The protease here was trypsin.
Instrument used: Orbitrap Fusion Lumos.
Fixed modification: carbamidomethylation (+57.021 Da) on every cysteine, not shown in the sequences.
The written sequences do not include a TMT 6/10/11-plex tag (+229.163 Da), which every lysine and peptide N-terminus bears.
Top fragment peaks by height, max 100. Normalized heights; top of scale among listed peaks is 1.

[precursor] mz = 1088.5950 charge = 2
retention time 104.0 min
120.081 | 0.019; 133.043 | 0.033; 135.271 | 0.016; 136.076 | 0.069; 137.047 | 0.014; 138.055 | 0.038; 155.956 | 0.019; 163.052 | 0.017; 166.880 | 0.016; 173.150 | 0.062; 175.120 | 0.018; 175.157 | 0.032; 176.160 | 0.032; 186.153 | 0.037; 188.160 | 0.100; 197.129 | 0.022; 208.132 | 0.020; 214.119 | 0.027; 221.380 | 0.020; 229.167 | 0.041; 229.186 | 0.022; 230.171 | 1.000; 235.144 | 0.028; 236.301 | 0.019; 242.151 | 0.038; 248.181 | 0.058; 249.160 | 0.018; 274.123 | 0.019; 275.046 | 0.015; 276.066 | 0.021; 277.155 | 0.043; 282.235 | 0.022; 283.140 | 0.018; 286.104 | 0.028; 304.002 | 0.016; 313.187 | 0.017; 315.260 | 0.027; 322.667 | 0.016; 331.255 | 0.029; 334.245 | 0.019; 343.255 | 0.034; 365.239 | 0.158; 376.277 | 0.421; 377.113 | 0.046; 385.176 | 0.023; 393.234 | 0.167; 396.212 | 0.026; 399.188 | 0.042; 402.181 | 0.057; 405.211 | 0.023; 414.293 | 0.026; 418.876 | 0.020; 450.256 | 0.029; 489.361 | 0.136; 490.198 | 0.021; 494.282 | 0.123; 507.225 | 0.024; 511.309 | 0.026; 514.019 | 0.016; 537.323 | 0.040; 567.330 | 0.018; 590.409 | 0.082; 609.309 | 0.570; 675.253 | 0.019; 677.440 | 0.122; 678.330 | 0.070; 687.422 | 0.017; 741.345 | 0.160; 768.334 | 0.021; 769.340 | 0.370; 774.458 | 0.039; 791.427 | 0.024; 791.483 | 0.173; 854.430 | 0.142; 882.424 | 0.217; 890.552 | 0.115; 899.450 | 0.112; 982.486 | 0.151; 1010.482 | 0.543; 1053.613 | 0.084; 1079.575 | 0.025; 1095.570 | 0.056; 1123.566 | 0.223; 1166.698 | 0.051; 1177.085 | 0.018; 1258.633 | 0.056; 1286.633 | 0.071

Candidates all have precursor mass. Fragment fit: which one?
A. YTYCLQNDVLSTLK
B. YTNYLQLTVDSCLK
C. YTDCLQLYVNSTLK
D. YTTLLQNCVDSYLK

C.

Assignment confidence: 0.99
Assignments: 133.043 C(cam) immonium | 136.076 Y immonium | 214.119 internal-VN | 230.171 cleaved tag | 242.151 internal-LQ | 249.160 internal-LY-CO | 274.123 internal-CL | 276.066 internal-DC | 277.155 internal-LY | 365.239 a1 | 376.277 y1 | 377.113 internal-TDC | 393.234 b1 | 402.181 internal-CLQ | 405.211 internal-QLY | 489.361 y2 | 490.198 internal-TDCL | 494.282 b2 | 590.409 y3 | 609.309 b3 | 677.440 y4 | 741.345 a4 | 769.340 b4 | 774.458 y5-NH3 | 791.483 y5 | 854.430 a5 | 882.424 b5 | 890.552 y6 | 982.486 a6 | 1010.482 b6 | 1053.613 y7 | 1095.570 a7 | 1123.566 b7 | 1166.698 y8 | 1258.633 a8 | 1286.633 b8